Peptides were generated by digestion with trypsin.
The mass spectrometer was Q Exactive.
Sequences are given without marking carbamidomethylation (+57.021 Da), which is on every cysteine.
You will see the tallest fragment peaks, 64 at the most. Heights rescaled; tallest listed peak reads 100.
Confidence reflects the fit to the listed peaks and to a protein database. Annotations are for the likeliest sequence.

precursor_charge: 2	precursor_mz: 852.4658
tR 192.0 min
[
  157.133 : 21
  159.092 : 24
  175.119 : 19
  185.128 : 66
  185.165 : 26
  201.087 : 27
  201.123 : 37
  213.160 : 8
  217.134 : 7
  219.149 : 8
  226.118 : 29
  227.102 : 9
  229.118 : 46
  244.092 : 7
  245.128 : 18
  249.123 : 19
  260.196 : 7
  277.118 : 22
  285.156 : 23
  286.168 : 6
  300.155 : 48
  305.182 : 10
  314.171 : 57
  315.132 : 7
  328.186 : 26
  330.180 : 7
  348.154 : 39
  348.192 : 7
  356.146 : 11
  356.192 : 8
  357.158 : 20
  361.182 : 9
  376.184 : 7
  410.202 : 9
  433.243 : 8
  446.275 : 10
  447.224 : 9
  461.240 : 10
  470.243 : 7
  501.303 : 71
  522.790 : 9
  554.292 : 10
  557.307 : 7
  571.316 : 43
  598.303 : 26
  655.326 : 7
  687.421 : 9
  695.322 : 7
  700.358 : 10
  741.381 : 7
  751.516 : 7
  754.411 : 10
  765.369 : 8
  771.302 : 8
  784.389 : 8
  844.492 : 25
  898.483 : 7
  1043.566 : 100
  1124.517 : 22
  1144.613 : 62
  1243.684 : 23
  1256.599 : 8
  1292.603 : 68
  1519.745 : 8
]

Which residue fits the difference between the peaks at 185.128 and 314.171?
For a gap of 129.043, the match is glutamate (E), with residue mass 129.043.

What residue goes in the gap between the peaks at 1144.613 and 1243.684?
Spacing 99.071 -> valine (V), residue mass 99.068.

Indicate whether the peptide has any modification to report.
No reportable modification.

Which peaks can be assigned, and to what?
y2 260.196; y3 446.275; y5 687.421; y8 1043.566; y9 1144.613; y10 1243.684; b2 185.128; b3 314.171; b4 461.240; y4-NH3 557.307; a2 157.133; a4 433.243; int(FVT-H2O) 330.180; int(AEF) 348.154; int(FVT) 348.192; int(PQM) 357.158; int(EFV) 376.184; int(AEFV) 447.224; int(PQML) 470.243; int(PQMLQ) 598.303; immonium W 159.092

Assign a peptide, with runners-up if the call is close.
IAEFVTPQMLQWLK
Conf.: almost certain
Probably mixed in: NGLAALDVIPEEWGGDAPFVPVSAK (3+, m/z 851.44): b3 285.156; y3 305.182; b4 356.192; y5 501.303; b8 754.411; y8 844.492